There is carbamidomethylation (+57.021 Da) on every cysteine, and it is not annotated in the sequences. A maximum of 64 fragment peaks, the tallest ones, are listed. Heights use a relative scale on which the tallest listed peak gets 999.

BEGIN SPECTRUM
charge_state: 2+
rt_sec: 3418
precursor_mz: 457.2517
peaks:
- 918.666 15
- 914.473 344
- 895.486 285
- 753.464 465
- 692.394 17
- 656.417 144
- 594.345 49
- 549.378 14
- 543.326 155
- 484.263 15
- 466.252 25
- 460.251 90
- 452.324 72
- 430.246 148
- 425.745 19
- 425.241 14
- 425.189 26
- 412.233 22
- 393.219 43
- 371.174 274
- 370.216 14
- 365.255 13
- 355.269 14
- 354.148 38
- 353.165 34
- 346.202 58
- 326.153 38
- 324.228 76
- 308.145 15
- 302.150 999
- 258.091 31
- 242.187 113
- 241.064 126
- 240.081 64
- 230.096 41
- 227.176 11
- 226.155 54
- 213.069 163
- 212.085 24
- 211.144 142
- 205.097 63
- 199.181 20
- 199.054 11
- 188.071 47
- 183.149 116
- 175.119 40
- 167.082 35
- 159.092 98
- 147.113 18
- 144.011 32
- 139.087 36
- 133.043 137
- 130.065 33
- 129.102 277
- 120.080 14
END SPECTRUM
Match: CPLLKPW, 0.99
Calculated mass: 912.4891 Da; Error: -0.3 ppm; Explained intensity: 66%; Bonds covered: 6 of 6; Observed mass: 912.489 Da; Specificity: one end was not made by the enzyme; Order not fixed by the main ion series: none
Annotated peaks:
y1+ +W: 205.097
y2+ +P: 302.150
y3+ +K: 430.246
y4+ +L: 543.326
y5+ +L: 656.417
y6+ +P: 753.464
b2+ +CP: 258.091
b3+ +L: 371.174
b4+ +L: 484.263
y3-H2O+: 412.233
b2-H2O+: 240.081
b3-H2O+: 353.165
b4-H2O+: 466.252
b5-H2O+: 594.345
b6-NH3+: 692.394
b6-H2O++: 346.202
a1+: 133.043
a2+: 230.096
internal-PL-CO: 183.149
internal-LL-CO: 199.181
internal-PL: 211.144
internal-KP: 226.155
internal-LL: 227.176
internal-LK: 242.187
internal-PLL: 324.228
internal-LLK: 355.269
internal-PLLK: 452.324
internal-PLLKP: 549.378
Imm-W: 159.092

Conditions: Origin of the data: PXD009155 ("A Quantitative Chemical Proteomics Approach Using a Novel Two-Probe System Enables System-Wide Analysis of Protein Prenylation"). The study's record names Homo sapiens and Mus musculus. The digest was prepared with trypsin. The instrument used was Q Exactive.